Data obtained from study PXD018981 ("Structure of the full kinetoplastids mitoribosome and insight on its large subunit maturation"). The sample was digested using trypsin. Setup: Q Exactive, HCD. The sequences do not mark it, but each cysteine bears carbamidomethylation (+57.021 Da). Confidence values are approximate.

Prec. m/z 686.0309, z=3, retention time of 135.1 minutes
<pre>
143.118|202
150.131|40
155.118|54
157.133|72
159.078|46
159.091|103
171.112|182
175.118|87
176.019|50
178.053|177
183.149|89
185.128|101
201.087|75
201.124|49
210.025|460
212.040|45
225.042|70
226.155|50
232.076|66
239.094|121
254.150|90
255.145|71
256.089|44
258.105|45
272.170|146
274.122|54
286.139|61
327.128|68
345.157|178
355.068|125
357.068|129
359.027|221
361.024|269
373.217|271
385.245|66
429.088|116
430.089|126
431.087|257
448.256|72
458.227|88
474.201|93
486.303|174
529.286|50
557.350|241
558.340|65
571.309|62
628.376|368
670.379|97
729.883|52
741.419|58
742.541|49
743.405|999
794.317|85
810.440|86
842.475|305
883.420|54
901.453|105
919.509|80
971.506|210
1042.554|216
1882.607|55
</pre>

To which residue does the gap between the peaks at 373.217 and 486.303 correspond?
Spacing 113.086 -> leucine or isoleucine (L/I), residue mass 113.084.

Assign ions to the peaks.
- y1, 175.118
- y2, 272.170
- y3, 373.217
- y4, 486.303
- y5, 557.350
- y6, 628.376
- y7, 743.405
- y8, 842.475
- y9, 971.506
- y10, 1042.554
- b2, 171.112
- b3, 286.139
- b7, 670.379
- b8, 741.419
- b9, 901.453
- y2-17, 255.145
- b9-18, 883.420
- a2, 143.118
- int AL-28, 157.133
- int SA, 159.078
- int AL, 185.128
- int AE, 201.087
- int AC, 232.076
- int CL, 274.122
- int LAC, 345.157
- int SALL, 385.245
- int CLAE, 474.201

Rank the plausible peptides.
VADSALLACLAEVN(+0.98)AAITPR
Match probability: 99%